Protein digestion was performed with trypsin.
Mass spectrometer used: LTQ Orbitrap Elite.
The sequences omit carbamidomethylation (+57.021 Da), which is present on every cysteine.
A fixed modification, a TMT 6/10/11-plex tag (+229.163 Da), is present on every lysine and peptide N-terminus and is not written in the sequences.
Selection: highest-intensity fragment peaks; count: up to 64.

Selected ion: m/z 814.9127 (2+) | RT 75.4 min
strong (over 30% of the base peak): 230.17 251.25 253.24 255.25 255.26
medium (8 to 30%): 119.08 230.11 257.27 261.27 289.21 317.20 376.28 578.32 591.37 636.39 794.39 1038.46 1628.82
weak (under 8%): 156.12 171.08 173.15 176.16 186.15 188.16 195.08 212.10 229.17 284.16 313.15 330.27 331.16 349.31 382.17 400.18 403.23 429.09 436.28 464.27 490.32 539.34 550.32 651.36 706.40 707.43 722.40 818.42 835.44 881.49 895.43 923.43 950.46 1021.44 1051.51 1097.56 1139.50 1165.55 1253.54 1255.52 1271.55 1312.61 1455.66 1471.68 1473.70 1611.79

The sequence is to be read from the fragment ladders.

The precursor is at m/z 814.9127, its charge is 2+, and its neutral mass is 1627.811 Da.

y ions, from the C-terminus, starting at water plus a proton (19.018):
y1 376.28: +357.26 = K(+229.16)
y2 490.32: +114.04 = N
y3 591.37: +101.05 = T
y4 706.40: +115.03 = D
y5 835.44: +129.04 = E
y6 950.46: +115.02 = D
y7 1051.51: +101.05 = T
y8 1165.55: +114.04 = N
y9 1312.61: +147.06 = F
Taking the last y ion from MH+ leaves 316.21 = S with the terminal +229.16

b ladder, read from the N-terminal end, beginning with a proton (1.007):
b1 317.20: +316.19 = S with the terminal +229.16
b2 464.27: +147.07 = F
b3 578.32: +114.05 = N
b5 794.39: +216.07 = possibly D + T, or E + S
b6 923.43: +129.04 = E
b7 1038.46: +115.03 = D
b8 1139.50: +101.04 = T
b9 1253.54: +114.04 = N
From the last b ion up to MH+ less water: 357.27 = K(+229.16)

The peptide SFNTDEDTNK is the match, with a theoretical mass of 1627.810 Da.

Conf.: 0.99
Interpreted peaks: 376.28 y1+ | 490.32 y2+ | 591.37 y3+ | 706.40 y4+ | 835.44 y5+ | 950.46 y6+ | 1051.51 y7+ | 1165.55 y8+ | 1312.61 y9+ | 317.20 b1+ | 464.27 b2+ | 578.32 b3+ | 794.39 b5+ | 923.43 b6+ | 1038.46 b7+ | 1139.50 b8+ | 1253.54 b9+ | 818.42 y5-NH3+ | 1021.44 b7-NH3+ | 289.21 a1+ | 436.28 a2+ | 550.32 a3+ | 1628.82 prec+ | 230.17 intact tag